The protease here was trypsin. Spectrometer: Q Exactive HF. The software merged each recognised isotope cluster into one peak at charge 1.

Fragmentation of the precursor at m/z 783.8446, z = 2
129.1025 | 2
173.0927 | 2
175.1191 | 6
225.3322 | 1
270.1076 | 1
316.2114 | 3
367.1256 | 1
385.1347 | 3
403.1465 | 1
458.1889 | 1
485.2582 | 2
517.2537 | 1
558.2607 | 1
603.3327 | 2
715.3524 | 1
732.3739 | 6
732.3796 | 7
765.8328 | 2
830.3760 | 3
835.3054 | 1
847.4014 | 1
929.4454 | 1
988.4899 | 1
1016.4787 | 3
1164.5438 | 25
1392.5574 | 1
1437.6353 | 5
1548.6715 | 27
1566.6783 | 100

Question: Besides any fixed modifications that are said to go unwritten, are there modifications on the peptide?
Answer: No.

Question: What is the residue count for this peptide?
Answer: 15 residues long.

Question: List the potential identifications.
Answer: EASDMSVDETGGGRR [secure]

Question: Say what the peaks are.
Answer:
175.1191 → y(1)
603.3327 → y(6)
732.3739 → y(7)
847.4014 → y(8)
517.2537 → y(10)²⁺
1164.5438 → y(11)
1437.6353 → y(14)
403.1465 → b(4)
835.3054 → b(8)
1392.5574 → b(14)
485.2582 → y(5)-NH3
715.3524 → y(7)-NH3
830.3760 → y(8)-NH3
929.4454 → y(9)-NH3
1016.4787 → y(10)-NH3
270.1076 → b(3)-H2O
385.1347 → b(4)-H2O
173.0927 → a(2)
1566.6783 → precursor

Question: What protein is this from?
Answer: FACT complex subunit SPT16 (SPT16, P32558, Saccharomyces cerevisiae), residues 763 to 777.

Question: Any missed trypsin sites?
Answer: 1, located after R14.

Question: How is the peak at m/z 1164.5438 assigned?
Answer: m/z 1164.5438 is y(11): the last 11 residues (MSVDETGGGRR), charge 1+.